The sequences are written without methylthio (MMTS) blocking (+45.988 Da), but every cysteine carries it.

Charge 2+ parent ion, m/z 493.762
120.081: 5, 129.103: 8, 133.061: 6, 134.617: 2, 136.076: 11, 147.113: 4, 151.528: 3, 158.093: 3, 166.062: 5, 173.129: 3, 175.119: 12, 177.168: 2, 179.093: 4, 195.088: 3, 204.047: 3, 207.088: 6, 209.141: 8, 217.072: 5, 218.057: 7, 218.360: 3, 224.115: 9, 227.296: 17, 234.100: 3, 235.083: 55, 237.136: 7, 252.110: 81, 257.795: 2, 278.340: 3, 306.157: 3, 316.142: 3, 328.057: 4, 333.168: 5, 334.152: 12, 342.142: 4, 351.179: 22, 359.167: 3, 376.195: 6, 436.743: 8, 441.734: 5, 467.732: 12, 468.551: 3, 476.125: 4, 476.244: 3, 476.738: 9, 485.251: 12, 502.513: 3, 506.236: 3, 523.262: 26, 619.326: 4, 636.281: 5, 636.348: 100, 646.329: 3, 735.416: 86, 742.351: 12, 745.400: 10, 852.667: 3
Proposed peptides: {"HNVYGLQR": "70%"}
Precursor neutral mass: 985.509 Da
Peak assignments: 136.076 Y immonium, 158.093 y1-17, 175.119 y1, 224.115 a2, 234.100 b2-18, 235.083 b2-17, 252.110 b2, 333.168 b3-18, 334.152 b3-17, 351.179 b3, 485.251 precursor-17(2+), 619.326 y5-17, 636.348 y5, 735.416 y6

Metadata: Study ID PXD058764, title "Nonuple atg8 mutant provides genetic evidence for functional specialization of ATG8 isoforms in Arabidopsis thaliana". The biological source of the sample is Arabidopsis thaliana. Sample details: strain: Col-0; material: seedlings, 7-day-old; extract: streptavidin pull-down of biotinylated proteins, on-bead trypsin digest. Peptides were produced with trypsin as the protease. Instrument and fragmentation method: Orbitrap Exploris 480, HCD.